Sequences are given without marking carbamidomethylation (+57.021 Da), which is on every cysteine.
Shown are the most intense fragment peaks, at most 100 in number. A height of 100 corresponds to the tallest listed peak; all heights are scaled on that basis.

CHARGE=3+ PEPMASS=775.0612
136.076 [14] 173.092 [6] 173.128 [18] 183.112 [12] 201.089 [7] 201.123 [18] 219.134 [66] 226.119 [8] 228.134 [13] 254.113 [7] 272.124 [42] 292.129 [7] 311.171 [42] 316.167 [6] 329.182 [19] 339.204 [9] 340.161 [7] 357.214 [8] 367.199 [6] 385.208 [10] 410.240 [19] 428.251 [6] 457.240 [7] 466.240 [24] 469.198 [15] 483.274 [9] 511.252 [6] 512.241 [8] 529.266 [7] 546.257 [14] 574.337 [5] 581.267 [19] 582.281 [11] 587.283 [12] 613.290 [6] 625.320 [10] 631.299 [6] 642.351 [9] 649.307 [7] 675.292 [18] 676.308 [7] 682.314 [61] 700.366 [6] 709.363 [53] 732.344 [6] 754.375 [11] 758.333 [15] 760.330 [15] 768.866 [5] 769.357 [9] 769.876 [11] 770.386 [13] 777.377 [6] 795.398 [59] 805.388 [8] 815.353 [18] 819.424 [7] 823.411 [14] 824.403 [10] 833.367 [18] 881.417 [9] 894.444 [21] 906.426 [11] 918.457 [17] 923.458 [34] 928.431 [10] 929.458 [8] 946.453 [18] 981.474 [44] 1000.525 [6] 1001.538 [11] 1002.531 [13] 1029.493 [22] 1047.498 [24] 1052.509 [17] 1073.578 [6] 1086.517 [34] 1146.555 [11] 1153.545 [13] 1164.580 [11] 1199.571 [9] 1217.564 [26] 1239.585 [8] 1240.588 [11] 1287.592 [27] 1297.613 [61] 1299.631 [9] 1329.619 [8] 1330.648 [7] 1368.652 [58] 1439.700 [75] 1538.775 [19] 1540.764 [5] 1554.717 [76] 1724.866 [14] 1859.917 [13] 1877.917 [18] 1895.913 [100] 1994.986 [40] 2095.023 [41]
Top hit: GAVTVGNSVVAAGSTASANPEAQHK, 99%
PTMs: none; Molecular formula: C96H159N31O36; Calculated monoisotopic mass: 2322.1564 Da; Precursor mass error: +2.3 ppm; Intensity explained: 40%; Bonds covered: 17 of 24; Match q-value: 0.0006; Observed mass: 2322.162 Da; Cleavage: one end was not made by the enzyme
Peak assignments:
m/z 228.134: b3
m/z 311.171: b4-H2O
m/z 329.182: b4
m/z 357.214: int. VTVG
m/z 410.240: b5-H2O
m/z 428.251: b5
m/z 466.240: y4-NH3
m/z 483.274: y4
m/z 582.281: b7-NH3
m/z 649.307: y13²⁺
m/z 676.308: y14-NH3²⁺
m/z 709.363: y6
m/z 769.876: y16²⁺
m/z 805.388: y7-H2O
m/z 819.424: y17²⁺
m/z 823.411: y7
m/z 894.444: y8
m/z 981.474: y9
m/z 1052.509: y10
m/z 1153.545: y11
m/z 1240.588: y12
m/z 1297.613: y13
m/z 1368.652: y14
m/z 1439.700: y15
m/z 1538.775: y16
m/z 1724.866: y18
m/z 1877.917: y20-H2O
m/z 1895.913: y20
m/z 1994.986: y21

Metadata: The analysed material came from Schaalia odontolytica. The sample: material: cell wall; medium: brain heart infusion (BHI) broth; time: 24 h growth; extract: mutanolysin-released cell wall proteins. Proteolysis: trypsin. Data were collected on Orbitrap Fusion.